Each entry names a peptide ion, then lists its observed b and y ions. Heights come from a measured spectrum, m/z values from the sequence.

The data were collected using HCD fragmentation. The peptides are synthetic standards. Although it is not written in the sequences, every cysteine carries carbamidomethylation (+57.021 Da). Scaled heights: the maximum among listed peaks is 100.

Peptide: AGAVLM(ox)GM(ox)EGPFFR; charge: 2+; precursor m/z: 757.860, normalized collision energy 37
129.066/20.0 [b2]
175.119/25.0 [y1]
200.103/100.0 [b3]
299.171/32.0 [b4]
322.187/14.0 [y2]
412.255/6.0 [b5]
469.256/3.0 [y3]
478.718/1.0 [y8++]
552.236/3.0 [y9++]
566.309/21.0 [y4]
608.778/2.0 [y10++]
623.330/65.0 [y5]
752.373/24.0 [y6]
899.408/4.0 [y7]
956.429/34.0 [y8]
1103.465/9.0 [y9]
1216.549/5.0 [y10]

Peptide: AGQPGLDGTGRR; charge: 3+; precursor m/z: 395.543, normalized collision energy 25
129.066/5.0 [b2]
175.119/1.0 [y1]
257.124/5.0 [b3]
273.659/7.0 [y5++]
331.172/2.0 [y6++]
416.225/8.0 [y8++]
464.752/100.0 [y9++]
528.781/2.0 [y10++]
546.311/3.0 [y5]
557.292/6.0 [y11++]

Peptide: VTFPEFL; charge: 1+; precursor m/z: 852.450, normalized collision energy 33
132.102/7.0 [y1]
201.123/4.0 [b2]
279.170/43.0 [y2]
348.192/3.0 [b3]
408.213/8.0 [y3]
445.245/5.0 [b4]
505.266/100.0 [y4]
574.287/5.0 [b5]
652.334/25.0 [y5]
721.356/2.0 [b6]

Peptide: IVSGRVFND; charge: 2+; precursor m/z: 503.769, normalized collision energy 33
134.045/1.0 [y1]
213.160/12.0 [b2]
248.088/3.0 [y2]
395.156/1.0 [y3]
513.314/2.0 [b5]
612.383/1.0 [b6]
707.347/5.0 [y6]
759.451/2.0 [b7]
794.379/100.0 [y7]
893.448/22.0 [y8]

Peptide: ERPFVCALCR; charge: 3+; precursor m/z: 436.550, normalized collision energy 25
175.119/9.0 [y1]
224.620/6.0 [y3++]
260.139/4.0 [y4++]
265.640/2.0 [b4++]
286.151/5.0 [b2]
315.174/9.0 [b5++]
335.150/30.0 [y2]
340.154/29.0 [y5++]
389.689/1.0 [y6++]
395.189/13.0 [b6++]
430.708/5.0 [b7++]
448.234/64.0 [y3]
519.271/100.0 [y4]
530.272/81.0 [b4]
629.341/66.0 [b5]
679.301/93.0 [y5]
778.370/4.0 [y6]
789.371/8.0 [b6]
860.408/8.0 [b7]

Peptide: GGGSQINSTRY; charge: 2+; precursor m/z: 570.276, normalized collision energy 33
115.050/6.0 [b2]
172.072/5.0 [b3]
182.081/52.0 [y1]
259.104/10.0 [b4]
338.182/8.0 [y2]
387.162/8.0 [b5]
439.230/12.0 [y3]
484.743/3.0 [y8++]
500.246/3.0 [b6]
526.262/35.0 [y4]
640.305/100.0 [y5]
753.389/69.0 [y6]
881.448/22.0 [y7]
958.470/6.0 [b10]
968.480/7.0 [y8]
1025.501/3.0 [y9]

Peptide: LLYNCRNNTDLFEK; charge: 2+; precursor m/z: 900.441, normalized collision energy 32
147.113/33.0 [y1]
227.175/27.0 [b2]
276.155/40.0 [y2]
423.224/51.0 [y3]
536.308/38.0 [y4]
632.791/60.0 [b10++]
651.335/11.0 [y5]
689.333/12.0 [b11++]
705.825/4.0 [y11++]
752.383/4.0 [y6]
787.357/32.0 [y12++]
820.413/3.0 [b6]
843.899/13.0 [y13++]
1048.499/11.0 [b8]
1149.547/4.0 [b9]
1264.574/100.0 [b10]
1296.600/3.0 [y10]
1377.658/28.0 [b11]
1410.643/8.0 [y11]
1524.726/21.0 [b12]
1573.706/2.0 [y12]
1653.769/7.0 [b13]

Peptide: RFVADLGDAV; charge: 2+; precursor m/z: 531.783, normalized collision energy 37
118.086/29.0 [y1]
189.123/20.0 [y2]
304.177/2.0 [b2]
351.700/1.0 [b6++]
380.211/2.0 [b7++]
403.245/9.0 [b3]
474.282/10.0 [b4]
589.309/97.0 [b5]
702.393/10.0 [b6]
759.415/14.0 [b7]
874.442/100.0 [b8]
945.479/10.0 [b9]

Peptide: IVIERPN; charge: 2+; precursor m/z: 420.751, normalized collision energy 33
213.160/15.0 [b2]
230.114/13.0 [y2]
386.215/6.0 [y3]
515.257/23.0 [y4]
628.341/100.0 [y5]
727.410/30.0 [y6]

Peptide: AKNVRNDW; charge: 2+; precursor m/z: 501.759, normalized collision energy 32
200.139/13.0 [b2]
205.097/5.0 [y1]
314.182/4.0 [b3]
320.124/2.0 [y2]
342.201/1.0 [b6++]
399.714/9.0 [b7++]
413.251/1.0 [b4]
466.241/19.0 [y7++]
569.352/2.0 [b5]
590.268/9.0 [y4]
683.395/3.0 [b6]
689.337/19.0 [y5]
798.422/7.0 [b7]
803.379/100.0 [y6]

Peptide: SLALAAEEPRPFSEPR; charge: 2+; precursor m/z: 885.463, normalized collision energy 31
175.119/12.0 [y1]
201.123/11.0 [b2]
272.172/100.0 [y2]
385.245/5.0 [b4]
401.214/1.0 [y3]
456.282/3.0 [b5]
488.246/1.0 [y4]
493.264/38.0 [y8++]
527.319/2.0 [b6]
557.786/8.0 [y9++]
656.361/1.0 [b7]
732.367/10.0 [y6]
749.886/2.0 [y13++]
785.404/4.0 [b8]
985.521/5.0 [y8]
1038.558/5.0 [b10]
1498.765/35.0 [y13]
1595.806/2.0 [b15]